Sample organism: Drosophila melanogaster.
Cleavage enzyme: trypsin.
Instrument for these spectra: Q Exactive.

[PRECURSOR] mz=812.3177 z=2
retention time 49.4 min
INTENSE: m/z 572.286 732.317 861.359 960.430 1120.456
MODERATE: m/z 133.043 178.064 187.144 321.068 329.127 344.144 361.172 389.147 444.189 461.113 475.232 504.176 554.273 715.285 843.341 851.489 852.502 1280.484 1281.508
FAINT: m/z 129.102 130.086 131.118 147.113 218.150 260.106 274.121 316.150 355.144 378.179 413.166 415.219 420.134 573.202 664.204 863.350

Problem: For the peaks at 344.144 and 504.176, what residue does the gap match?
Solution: A difference of 160.032 is observed; it matches cysteine (C) with carbamidomethylation, residue mass 160.031.

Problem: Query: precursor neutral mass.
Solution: The value is 1622.621 Da, the product of (m/z − 1.00728) and 2.

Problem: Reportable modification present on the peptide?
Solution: The answer is yes: carbamidomethylation on C4, carbamidomethylation on C5, carbamidomethylation on C8 and carbamidomethylation on C11.

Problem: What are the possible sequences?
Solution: DDLC(cam)C(cam)VEC(cam)PPC(cam)AK [high, 99%]

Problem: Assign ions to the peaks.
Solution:
y1-H2O	129.102
y1-NH3	130.086
Imm-C(cam)	133.043
y1	147.113
y2	218.150
internal-C(cam)V	260.106
internal-LC(cam)	274.121
a3	316.150
internal-C(cam)C(cam)	321.068
internal-PC(cam)A	329.127
b3	344.144
internal-C(cam)PP	355.144
y3	378.179
internal-DLC(cam)	389.147
internal-C(cam)C(cam)V	420.134
y4	475.232
b4	504.176
y5	572.286
b5	664.204
y6-NH3	715.285
y6	732.317
y7-H2O	843.341
y7	861.359
y8	960.430
y9	1120.456
y10	1280.484